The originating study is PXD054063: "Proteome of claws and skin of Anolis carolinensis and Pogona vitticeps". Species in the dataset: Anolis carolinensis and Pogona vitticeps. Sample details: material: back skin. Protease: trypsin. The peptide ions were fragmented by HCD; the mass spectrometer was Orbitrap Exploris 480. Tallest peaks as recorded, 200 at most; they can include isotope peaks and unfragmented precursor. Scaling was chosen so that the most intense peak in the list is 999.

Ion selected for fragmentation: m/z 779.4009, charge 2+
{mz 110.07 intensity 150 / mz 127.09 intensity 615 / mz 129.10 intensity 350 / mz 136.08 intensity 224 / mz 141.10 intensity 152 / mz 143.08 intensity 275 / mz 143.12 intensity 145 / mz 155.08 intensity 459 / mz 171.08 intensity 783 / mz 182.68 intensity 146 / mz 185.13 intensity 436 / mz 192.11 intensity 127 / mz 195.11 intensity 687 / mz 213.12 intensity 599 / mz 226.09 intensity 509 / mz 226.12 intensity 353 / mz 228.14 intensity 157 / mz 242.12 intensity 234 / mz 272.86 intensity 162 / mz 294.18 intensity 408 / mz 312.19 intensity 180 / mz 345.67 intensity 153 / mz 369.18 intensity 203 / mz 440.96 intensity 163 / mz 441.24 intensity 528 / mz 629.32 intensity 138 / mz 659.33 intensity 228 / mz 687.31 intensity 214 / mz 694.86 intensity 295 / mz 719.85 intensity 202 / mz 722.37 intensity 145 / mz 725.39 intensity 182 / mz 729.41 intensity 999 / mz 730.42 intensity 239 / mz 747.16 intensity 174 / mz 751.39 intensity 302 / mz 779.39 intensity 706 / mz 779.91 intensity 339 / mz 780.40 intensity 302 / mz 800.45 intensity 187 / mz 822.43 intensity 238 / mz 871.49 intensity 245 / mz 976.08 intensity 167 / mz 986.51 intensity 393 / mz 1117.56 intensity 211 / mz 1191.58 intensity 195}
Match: (+26)-VSVEMDAAPGVDLTK
Assignment confidence: fairly high, 90%
Modified residues: an acetaldehyde adduct on the N-terminus | Error: +7.5 ppm | Matched intensity: 55% | Cleavages seen: 7 of 14 | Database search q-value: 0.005 | Order not shown by the fragments: V1-S2, P9-K15
Fragment annotation: 729.41 y7 | 800.45 y8 | 871.49 y9 | 986.51 y10 | 1117.56 y11 | 213.12 b2 | 312.19 b3 | 441.24 b4 | 687.31 b6 | 129.10 y1-H2O | 195.11 b2-H2O | 294.18 b3-H2O | 185.13 a2 | 779.39 prec(2+) | 127.09 PG-CO internal | 143.08 AA internal | 155.08 PG internal | 369.18 PGVD internal | 730.42 y7 iso1